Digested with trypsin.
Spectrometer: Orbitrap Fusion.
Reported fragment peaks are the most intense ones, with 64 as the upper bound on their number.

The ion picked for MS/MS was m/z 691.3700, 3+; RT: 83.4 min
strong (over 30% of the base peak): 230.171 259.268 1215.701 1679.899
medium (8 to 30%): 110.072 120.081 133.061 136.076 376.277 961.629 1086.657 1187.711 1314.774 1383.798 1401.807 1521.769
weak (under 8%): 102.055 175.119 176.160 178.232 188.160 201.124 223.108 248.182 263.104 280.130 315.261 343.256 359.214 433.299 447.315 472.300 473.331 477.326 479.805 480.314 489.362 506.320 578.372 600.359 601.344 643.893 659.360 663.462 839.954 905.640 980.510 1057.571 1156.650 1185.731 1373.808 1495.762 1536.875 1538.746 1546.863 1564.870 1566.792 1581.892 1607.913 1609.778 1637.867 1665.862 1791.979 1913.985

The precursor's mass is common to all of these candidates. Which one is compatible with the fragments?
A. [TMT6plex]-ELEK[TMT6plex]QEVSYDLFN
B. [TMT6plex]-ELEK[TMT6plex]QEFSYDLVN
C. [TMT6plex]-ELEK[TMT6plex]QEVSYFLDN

[TMT6plex]-ELEK[TMT6plex]QEVSYDLFN, listed as A. Matched ions (b and y): 12 for A, 7 for B and 10 for C.

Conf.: 0.99
Peak annotations: Imm-E at 102.055, Imm-F at 120.081, y1 at 133.061, Imm-Y at 136.076, cleaved tag at 230.171, y2-NH3 at 263.104, y2 at 280.130, b1 at 359.214, b2 at 472.300, b4^2+ at 479.805, b3 at 601.344, b5 at 1086.657, a6 at 1187.711, b6 at 1215.701, b7 at 1314.774, a8 at 1373.808, b8-H2O at 1383.798, b8 at 1401.807, a9 at 1536.875, b9-H2O at 1546.863, b9 at 1564.870, b10 at 1679.899